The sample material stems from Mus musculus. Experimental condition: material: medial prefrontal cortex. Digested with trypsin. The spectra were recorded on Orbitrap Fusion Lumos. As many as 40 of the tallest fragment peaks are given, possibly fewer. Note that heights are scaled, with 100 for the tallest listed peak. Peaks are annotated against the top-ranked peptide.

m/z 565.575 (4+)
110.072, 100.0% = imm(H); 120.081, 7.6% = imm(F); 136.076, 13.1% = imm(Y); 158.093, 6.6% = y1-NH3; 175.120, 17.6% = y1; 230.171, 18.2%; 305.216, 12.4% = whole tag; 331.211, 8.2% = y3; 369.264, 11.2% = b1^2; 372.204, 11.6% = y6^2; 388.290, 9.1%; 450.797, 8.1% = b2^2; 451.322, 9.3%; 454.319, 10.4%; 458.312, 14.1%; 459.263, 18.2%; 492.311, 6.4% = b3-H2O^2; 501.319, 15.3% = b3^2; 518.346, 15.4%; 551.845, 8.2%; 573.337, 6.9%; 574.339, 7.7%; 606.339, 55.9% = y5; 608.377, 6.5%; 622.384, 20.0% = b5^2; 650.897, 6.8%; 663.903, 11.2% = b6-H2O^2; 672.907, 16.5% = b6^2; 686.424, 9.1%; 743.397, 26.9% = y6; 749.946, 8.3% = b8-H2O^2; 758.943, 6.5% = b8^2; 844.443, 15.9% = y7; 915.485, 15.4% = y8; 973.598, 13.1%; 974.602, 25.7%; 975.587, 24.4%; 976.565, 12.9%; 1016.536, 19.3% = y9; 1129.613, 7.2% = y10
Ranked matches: {"(tmtpro)-K(tmtpro)YTEITATHFQGVR": "99%"}
Mods: a TMTpro tag on the N-terminus and a TMTpro tag on K1
Molecular formula: C90[13C]14H165N23[15N]4O28
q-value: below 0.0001
Taxon: Mus musculus
Precursor neutral mass: 2258.271 Da
Residues whose order the peaks leave open: F10-Q11, G12-V13